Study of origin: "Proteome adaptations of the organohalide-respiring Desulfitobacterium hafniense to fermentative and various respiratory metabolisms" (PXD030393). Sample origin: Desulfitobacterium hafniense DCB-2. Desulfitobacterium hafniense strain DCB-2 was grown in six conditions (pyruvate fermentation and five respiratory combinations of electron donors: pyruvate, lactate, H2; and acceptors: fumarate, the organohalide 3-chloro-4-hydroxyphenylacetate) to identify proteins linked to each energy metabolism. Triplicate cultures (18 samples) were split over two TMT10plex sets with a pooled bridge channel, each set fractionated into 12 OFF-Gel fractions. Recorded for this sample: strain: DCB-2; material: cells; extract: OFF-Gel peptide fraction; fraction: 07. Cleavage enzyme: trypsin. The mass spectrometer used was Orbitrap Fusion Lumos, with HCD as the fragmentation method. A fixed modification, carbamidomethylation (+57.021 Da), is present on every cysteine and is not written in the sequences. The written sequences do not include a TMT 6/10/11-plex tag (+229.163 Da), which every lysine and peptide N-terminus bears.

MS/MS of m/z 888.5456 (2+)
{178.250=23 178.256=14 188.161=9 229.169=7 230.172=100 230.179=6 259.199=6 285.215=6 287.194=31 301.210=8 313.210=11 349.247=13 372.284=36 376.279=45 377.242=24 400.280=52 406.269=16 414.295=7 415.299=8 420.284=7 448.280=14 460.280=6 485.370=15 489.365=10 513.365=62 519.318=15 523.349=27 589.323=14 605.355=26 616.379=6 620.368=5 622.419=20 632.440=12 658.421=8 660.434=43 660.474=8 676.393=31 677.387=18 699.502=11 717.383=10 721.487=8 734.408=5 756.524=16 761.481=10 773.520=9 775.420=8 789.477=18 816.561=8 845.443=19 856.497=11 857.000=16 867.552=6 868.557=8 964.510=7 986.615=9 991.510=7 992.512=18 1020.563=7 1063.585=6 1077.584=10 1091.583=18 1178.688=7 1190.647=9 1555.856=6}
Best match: FAATGITEGPLLK
Confidence: secure, 99%
Modified residues: only the fixed ones | Calculated monoisotopic mass: 1775.0599 Da | Mass error: +9.4 ppm | Matched intensity: 30% | Cleavages seen: 10 of 12 | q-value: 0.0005 | Source protein: Fructose-1,6-bisphosphatase (Dhaf_4837, B8FZ80) | Taxon: Desulfitobacterium hafniense | Neutral mass: 1775.077 Da
Labelled peaks:
| m/z | ion |
|---|---|
| 230.17 | tag ion |
| 349.25 | a1+ |
| 376.28 | y1+ |
| 377.24 | b1+ |
| 420.28 | a2+ |
| 448.28 | b2+ |
| 489.37 | y2+ |
| 519.32 | b3+ |
| 620.37 | b4+ |
| 677.39 | b5+ |
| 699.50 | y4+ |
| 756.52 | y5+ |
| 867.55 | y6-H2O+ |
| 986.62 | y7+ |
| 1020.56 | b8+ |
| 1077.58 | b9+ |